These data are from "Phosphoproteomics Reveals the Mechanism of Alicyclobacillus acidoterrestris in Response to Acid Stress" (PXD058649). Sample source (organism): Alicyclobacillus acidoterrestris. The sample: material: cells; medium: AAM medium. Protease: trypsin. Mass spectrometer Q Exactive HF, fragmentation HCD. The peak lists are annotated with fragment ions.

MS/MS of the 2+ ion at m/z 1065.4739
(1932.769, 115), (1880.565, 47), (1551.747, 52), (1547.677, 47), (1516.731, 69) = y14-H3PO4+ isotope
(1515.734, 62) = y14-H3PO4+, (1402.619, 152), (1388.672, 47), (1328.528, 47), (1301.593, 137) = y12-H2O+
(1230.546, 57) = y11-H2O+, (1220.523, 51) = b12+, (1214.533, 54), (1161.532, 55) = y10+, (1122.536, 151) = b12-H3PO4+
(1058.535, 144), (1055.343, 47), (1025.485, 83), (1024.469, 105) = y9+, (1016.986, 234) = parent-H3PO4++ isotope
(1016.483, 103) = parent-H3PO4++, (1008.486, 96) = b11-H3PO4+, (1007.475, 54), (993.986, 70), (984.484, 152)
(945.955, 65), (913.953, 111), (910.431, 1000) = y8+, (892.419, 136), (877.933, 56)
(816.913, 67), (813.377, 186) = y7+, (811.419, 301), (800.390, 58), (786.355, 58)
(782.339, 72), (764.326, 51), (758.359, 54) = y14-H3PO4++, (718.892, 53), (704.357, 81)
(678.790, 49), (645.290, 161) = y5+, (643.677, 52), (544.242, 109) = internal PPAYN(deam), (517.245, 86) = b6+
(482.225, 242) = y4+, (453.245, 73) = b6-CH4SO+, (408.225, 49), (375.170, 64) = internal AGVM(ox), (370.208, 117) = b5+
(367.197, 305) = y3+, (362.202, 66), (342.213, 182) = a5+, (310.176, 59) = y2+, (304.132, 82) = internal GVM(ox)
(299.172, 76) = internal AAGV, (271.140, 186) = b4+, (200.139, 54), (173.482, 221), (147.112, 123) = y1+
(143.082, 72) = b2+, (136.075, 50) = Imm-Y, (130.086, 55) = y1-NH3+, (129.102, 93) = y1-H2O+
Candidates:
1. AAAGVM(ox)IT(ph)ASHNPPAYN(deam)GYK, probability 0.90
Formula: C90H137N24O32PS | Calculated mass: 2128.9289 Da | Cleavages seen: 13 of 19 | Source protein: phosphoglucomutase (alpha-D-glucose-1,6-bisphosphate-dependent) (K1I37_19615, T0BS99) | Position in protein: 141-160